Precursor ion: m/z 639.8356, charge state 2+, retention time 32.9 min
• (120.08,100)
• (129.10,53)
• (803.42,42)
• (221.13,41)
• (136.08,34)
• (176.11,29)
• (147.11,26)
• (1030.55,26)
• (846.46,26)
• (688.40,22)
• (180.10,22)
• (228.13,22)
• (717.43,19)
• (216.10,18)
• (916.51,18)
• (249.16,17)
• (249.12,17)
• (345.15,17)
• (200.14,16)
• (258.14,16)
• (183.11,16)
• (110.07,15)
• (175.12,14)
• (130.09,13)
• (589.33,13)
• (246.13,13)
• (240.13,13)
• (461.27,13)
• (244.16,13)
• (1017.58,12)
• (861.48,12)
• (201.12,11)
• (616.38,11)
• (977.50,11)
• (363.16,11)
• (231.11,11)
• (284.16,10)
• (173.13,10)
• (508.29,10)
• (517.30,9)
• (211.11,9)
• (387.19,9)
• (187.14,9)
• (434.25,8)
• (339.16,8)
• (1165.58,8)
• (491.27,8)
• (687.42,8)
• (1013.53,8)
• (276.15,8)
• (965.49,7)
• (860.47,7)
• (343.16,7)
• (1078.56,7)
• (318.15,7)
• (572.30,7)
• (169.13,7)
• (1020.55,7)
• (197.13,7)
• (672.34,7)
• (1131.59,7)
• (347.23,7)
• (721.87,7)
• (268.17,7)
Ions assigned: {"120.08": "F immonium", "129.10": "y1-H2O", "130.09": "y1-NH3", "147.11": "y1", "173.13": "internal SL-CO", "183.11": "internal SL-H2O", "200.14": "internal NL-CO", "201.12": "internal SL", "216.10": "internal TN", "221.13": "a2", "228.13": "internal NL", "231.11": "b2-H2O", "249.12": "b2", "343.16": "internal NLD", "345.15": "b3-H2O", "347.23": "y3", "363.16": "b3", "461.27": "y4", "572.30": "y5-NH3", "589.33": "y5", "672.34": "b6-H2O", "688.40": "y6", "803.42": "y7", "916.51": "y8", "1013.53": "y9-NH3", "1030.55": "y9"}
Possible peptides:
- FTNLDVQNSLK | 0.99
Mods: none
Chemical formula: C56H91N15O19
Monoisotopic mass: 1277.6616 Da
Backbone bonds with an ion: 8 of 10
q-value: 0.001

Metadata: Proteins were cut into peptides with trypsin. The spectra come from Orbitrap Exploris 480, and fragmentation was by HCD.